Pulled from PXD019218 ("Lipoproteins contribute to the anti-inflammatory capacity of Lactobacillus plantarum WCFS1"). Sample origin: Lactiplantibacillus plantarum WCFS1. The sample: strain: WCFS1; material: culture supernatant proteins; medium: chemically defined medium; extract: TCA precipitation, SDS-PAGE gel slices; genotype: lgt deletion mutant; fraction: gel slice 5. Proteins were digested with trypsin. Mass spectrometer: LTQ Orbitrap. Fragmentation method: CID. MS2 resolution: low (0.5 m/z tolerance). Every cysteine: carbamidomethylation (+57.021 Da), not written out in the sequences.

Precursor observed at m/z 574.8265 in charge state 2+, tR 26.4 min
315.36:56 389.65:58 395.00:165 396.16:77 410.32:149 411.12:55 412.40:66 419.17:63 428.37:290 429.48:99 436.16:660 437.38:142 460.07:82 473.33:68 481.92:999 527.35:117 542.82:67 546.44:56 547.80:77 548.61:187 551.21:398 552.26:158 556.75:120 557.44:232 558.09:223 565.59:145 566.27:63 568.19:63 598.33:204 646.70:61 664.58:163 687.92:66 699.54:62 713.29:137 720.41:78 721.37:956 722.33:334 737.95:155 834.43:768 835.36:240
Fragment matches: 410.32 [b4-H2O], 411.12 [b4-H2O 13C], 419.17 [y4-NH3], 428.37 [b4], 429.48 [b4 13C], 436.16 [y4], 481.92 [y9(2+)], 551.21 [y5], 552.26 [y5 13C], 598.33 [b6], 713.29 [b7], 721.37 [y7], 722.33 [y7 13C], 834.43 [y8], 835.36 [y8 13C]
Top candidate: SVKIGIN[Deamidated]GFGR
ID confidence: very strong
Modifications: deamidation on N7
Molecular formula: C51H85N15O15
Matched intensity: 68%
Species: Lactiplantibacillus plantarum